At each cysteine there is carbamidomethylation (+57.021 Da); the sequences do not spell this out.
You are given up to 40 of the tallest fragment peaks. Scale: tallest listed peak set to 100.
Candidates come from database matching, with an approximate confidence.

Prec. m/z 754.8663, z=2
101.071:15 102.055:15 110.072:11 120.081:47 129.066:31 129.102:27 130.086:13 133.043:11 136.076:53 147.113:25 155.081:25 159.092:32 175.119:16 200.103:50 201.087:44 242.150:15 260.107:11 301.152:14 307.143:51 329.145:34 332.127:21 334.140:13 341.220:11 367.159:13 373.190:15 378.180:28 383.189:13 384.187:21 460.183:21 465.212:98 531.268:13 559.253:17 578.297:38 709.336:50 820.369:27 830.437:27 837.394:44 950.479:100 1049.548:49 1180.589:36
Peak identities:
147.113  y1 +K
307.143  y2 +C
378.180  y3 +A
465.212  y4 +S
578.297  y5 +I
709.336  y6 +M
837.394  y7 +Q
950.479  y8 +L
1049.548  y9 +V
1180.589  y10 +M
129.066  b2 +GA
200.103  b3 +A
329.145  b4 +E
460.183  b5 +M
559.253  b6 +V
129.102  y1-H2O
130.086  y1-NH3
820.369  y7-NH3
101.071  a2
301.152  a4
201.087  int AE
242.150  int LQ
260.107  int QM
332.127  int AEM
341.220  int VLQ
373.190  int LQM
102.055  E immonium
133.043  C(cam) immonium
First choice: GAAEMVLQMISACK
How sure: 99%
Modified residues: only the fixed ones | Calculated monoisotopic mass: 1507.7197 Da | Matched intensity: 76% | Bond coverage: 12 of 13 | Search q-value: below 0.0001 | Source protein: Ryanodine receptor 1 (Ryr1, E9PZQ0) | Location: 3777-3790 | Observed mass: 1507.718 Da | Order not fixed by the main ion series: G1-A2

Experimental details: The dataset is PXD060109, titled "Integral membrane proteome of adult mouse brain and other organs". Sample origin: Mus musculus. Sample conditions: genotype: wild type; material: skeletal muscle; extract: integral membrane fraction (carbonate-extracted); time: adult. Digested with trypsin.